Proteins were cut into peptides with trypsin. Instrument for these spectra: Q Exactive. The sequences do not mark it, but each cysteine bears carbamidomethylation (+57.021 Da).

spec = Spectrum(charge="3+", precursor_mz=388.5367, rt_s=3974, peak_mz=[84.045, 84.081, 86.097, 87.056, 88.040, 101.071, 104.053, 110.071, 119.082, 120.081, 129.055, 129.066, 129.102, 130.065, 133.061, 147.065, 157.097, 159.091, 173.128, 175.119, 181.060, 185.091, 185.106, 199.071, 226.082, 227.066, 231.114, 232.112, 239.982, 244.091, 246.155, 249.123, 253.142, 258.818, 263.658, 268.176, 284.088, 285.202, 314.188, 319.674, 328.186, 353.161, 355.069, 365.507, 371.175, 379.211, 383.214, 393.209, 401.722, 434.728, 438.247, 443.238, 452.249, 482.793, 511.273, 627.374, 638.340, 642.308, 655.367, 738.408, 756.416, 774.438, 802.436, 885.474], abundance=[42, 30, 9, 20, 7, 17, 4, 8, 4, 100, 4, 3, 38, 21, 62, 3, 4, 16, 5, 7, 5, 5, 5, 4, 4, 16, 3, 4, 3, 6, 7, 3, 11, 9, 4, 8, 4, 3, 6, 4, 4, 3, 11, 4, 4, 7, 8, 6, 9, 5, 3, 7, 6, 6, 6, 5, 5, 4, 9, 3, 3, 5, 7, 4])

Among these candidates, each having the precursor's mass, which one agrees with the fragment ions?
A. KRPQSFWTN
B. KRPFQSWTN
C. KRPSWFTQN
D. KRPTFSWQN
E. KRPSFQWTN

The answer is KRPSWFTQN, option C.

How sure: very high, 99%
Marked peaks: 133.061 is y_1; 285.202 is b_2; 655.367 is b_5; 328.186 is b_5++; 802.436 is b_6; 401.722 is b_6++; 452.249 is b_7++; 244.091 is y_2-NH3; 268.176 is b_2-NH3; 638.340 is b_5-NH3; 319.674 is b_5-NH3++; 393.209 is b_6-NH3++; 885.474 is b_7-H2O; 443.238 is b_7-H2O++; 627.374 is a_5; 774.438 is a_6; 84.045 is immonium Q-NH3; 84.081 is immonium K-NH3; 87.056 is immonium N; 101.071 is immonium Q; 120.081 is immonium F; 159.091 is immonium W